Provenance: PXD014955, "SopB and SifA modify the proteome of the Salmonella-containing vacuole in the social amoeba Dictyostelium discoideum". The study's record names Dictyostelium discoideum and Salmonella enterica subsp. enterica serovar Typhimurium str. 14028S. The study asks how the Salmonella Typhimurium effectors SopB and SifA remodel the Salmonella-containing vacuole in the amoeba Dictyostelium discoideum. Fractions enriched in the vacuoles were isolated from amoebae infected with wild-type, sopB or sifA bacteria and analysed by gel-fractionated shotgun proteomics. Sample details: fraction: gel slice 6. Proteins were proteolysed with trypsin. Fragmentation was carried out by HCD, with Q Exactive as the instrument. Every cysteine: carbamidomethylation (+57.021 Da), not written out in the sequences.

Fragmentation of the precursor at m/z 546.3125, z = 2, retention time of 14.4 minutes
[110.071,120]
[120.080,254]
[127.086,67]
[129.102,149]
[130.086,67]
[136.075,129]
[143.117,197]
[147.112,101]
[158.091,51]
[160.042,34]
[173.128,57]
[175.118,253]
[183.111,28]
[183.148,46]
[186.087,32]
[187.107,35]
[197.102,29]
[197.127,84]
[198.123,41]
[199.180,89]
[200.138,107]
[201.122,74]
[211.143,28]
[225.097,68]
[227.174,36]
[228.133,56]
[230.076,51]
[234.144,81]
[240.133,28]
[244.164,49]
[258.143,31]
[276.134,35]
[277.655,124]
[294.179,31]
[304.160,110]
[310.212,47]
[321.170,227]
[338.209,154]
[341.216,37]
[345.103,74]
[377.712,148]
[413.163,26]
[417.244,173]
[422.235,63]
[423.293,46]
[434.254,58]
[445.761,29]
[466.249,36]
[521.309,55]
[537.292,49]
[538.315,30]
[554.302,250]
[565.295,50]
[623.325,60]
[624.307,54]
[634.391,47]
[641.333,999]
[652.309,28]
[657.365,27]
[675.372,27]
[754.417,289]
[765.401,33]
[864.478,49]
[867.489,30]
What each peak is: 110.071 [Imm-H], 158.091 [y1-NH3], 173.128 [int(IS-CO)], 175.118 [y1], 183.111 [int(IS-H2O)], 197.102 [int(SH-CO)], 197.127 [a2], 199.180 [int(LL-CO)], 201.122 [int(IS)], 225.097 [int(SH)], 227.174 [int(LL)], 277.655 [y4^2], 304.160 [y2], 310.212 [a3], 321.170 [y5^2], 338.209 [b3], 377.712 [y6^2], 417.244 [y3], 434.254 [y7^2], 554.302 [y4], 623.325 [y5-H2O], 624.307 [y5-NH3], 641.333 [y5], 657.365 [b6-H2O], 754.417 [y6]
Putative IDs:
#1 (pyro)-QLLISHIER | 0.99
Modifications: cyclisation to pyroglutamate on the N-terminus
Molecular formula: C49H82N14O14
Monoisotopic mass: 1090.6135 Da
Precursor error: -2.8 ppm
Bond coverage: 7 of 8
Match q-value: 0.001
Source protein: Uncharacterized protein (DDB_G0270466, Q55EE3)
Protein positions: 363-371
Residues the ladder does not order: Q1-L2